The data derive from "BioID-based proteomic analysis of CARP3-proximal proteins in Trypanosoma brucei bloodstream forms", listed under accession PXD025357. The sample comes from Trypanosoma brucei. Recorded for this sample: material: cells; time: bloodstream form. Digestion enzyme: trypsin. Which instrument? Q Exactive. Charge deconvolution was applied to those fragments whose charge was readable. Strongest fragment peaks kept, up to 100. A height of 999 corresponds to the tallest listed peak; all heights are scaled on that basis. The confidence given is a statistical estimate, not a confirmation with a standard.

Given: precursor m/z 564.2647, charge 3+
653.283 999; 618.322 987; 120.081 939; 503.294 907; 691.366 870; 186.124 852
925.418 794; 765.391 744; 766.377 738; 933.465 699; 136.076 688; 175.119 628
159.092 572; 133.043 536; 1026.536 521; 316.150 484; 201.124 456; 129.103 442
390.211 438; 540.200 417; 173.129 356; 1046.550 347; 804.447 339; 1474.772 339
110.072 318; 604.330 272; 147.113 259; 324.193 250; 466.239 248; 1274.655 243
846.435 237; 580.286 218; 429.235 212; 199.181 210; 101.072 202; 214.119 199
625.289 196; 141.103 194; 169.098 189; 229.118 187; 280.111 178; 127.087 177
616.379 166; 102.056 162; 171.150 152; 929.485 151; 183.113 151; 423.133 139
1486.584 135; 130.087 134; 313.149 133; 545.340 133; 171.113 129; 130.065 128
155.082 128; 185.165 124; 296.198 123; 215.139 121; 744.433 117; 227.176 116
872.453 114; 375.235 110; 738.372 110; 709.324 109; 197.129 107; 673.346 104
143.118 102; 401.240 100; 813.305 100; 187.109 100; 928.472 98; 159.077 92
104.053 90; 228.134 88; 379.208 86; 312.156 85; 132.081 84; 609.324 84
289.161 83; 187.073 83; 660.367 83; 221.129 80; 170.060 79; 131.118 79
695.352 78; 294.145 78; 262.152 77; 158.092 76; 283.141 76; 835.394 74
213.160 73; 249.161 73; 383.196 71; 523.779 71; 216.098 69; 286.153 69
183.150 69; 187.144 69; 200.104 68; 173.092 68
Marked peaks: 110.072 = imm(H), 120.081 = imm(F), 133.043 = imm(C(cam)), 158.092 = y1-NH3, 175.119 = y1, 289.161 = y2, 379.208 = int(HGAL), 383.196 = y6^2, 390.211 = y3, 423.133 = int(C(cam)FD), 503.294 = y4, 540.200 = b5, 618.322 = y5, 625.289 = a6, 653.283 = b6, 765.391 = y6, 925.418 = y7
Best hit: NC(cam)HGALIC(cam)FDLTNR
Match confidence: 99%
Modified residues: carbamidomethylation on C2 and carbamidomethylation on C8
Chemical formula: C70H111N23O22S2
Calculated monoisotopic mass: 1689.7715 Da
Mass error: +0.4 ppm
Bonds covered: 9 of 13
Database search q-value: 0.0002
Organism: Trypanosoma brucei
Measured neutral mass: 1689.772 Da
Order not fixed by the main ion series: N1-A5